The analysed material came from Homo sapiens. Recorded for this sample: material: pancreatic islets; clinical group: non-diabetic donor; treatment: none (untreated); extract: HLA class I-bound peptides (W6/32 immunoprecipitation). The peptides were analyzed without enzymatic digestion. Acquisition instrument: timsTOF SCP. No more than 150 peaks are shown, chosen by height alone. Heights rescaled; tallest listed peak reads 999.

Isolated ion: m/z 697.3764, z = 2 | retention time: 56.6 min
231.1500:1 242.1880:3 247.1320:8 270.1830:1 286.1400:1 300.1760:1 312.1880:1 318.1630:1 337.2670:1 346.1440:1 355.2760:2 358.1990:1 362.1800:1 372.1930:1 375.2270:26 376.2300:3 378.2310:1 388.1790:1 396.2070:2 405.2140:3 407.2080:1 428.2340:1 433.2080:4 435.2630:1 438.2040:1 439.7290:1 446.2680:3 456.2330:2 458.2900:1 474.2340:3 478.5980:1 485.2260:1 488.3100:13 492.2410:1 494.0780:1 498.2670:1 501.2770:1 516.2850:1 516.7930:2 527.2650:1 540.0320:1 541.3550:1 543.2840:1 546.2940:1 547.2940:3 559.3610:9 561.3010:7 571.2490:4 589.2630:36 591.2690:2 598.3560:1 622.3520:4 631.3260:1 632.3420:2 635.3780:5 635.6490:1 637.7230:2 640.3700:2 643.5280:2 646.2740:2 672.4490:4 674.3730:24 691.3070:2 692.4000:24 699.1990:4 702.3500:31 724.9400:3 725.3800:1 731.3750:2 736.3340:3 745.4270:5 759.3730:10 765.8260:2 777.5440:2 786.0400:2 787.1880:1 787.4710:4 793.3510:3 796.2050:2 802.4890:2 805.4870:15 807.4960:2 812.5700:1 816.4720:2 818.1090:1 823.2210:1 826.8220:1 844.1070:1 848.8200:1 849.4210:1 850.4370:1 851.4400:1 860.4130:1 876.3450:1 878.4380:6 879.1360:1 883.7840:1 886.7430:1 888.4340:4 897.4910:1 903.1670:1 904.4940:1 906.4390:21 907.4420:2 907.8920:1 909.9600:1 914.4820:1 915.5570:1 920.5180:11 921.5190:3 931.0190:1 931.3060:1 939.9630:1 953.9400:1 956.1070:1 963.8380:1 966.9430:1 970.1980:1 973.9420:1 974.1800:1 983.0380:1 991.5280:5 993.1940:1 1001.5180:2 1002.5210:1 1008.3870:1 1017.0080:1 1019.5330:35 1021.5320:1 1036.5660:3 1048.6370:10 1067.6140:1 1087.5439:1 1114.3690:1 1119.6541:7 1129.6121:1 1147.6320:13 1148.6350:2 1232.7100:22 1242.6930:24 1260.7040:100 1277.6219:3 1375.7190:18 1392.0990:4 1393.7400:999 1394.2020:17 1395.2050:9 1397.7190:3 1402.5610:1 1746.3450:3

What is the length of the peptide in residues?
12 residues in total.

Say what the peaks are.
- 247.1320: y_2+
- 286.1400: DIG internal
- 346.1440: b_3+
- 355.2760: IKL internal
- 358.1990: y_3-NH3+
- 375.2270: y_3+
- 376.2300: y_3+ iso1
- 433.2080: DIGF internal
- 456.2330: b_4-H2O+
- 474.2340: b_4+
- 488.3100: y_4+
- 571.2490: b_5-H2O+
- 589.2630: b_5+
- 622.3520: b_11-NH3++
- 635.3780: y_5+
- 692.4000: y_6+
- 702.3500: b_6+
- 731.3750: a_7+
- 759.3730: b_7+
- 787.4710: y_7-H2O+
- 805.4870: y_7+
- 878.4380: a_8+
- 888.4340: b_8-H2O+
- 906.4390: b_8+
- 907.4420: b_8+ iso1
- 920.5180: y_8+
- 921.5190: y_8+ iso1
- 991.5280: a_9+
- 1001.5180: b_9-H2O+
- 1002.5210: b_9-H2O+ iso1
- 1019.5330: b_9+
- 1119.6541: y_10+
- 1129.6121: b_10-H2O+
- 1147.6320: b_10+
- 1148.6350: b_10+ iso1
- 1232.7100: a_11+
- 1242.6930: b_11-H2O+
- 1260.7040: b_11+
- 1393.7400: parent+

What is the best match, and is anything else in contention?
[Gln->pyro-Glu]-QYAKDIGFIKLD, 99%

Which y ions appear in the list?
y2, y3, y4, y5, y6, y7, y8 and y10.

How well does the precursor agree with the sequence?
By calculation the m/z is 697.3717, which means an error of +6.7 ppm.